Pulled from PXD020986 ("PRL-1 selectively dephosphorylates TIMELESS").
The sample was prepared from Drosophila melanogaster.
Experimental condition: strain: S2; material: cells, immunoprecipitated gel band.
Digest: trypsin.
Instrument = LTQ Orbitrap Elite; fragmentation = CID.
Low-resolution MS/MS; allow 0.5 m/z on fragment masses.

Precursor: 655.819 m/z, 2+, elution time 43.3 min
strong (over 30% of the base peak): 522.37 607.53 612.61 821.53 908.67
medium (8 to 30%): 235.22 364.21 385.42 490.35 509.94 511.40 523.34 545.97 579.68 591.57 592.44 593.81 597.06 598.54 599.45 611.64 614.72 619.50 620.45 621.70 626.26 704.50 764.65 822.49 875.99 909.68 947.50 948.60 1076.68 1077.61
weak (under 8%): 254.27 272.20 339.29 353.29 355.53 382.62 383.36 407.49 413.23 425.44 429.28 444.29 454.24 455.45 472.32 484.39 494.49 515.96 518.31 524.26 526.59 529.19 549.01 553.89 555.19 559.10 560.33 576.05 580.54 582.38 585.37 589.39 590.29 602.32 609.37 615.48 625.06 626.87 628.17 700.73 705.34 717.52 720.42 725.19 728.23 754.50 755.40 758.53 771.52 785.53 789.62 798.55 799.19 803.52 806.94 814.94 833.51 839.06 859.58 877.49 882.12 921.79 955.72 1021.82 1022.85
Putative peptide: PHENELTVSER (prob. 0.99)
Modifications: none; Monoisotopic mass: 1309.6262 Da; Bonds covered: 7 of 10; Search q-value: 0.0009; Protein: Period circadian protein (per, P07663); Position in protein: 577-587; Organism: Drosophila melanogaster; Peptide ends: one end was not made by the enzyme
Fragment ions: 235.22 = b2, 364.21 = b3, 472.32 = y4-H2O, 490.35 = y4, 589.39 = b5-H2O, 591.57 = y5, 598.54 = y10-H2O^2+, 607.53 = y10^2+, 704.50 = y6, 705.34 = y6 isotope, 720.42 = b6, 803.52 = b7-H2O, 821.53 = b7, 822.49 = b7 isotope, 833.51 = y7, 947.50 = y8, 1076.68 = y9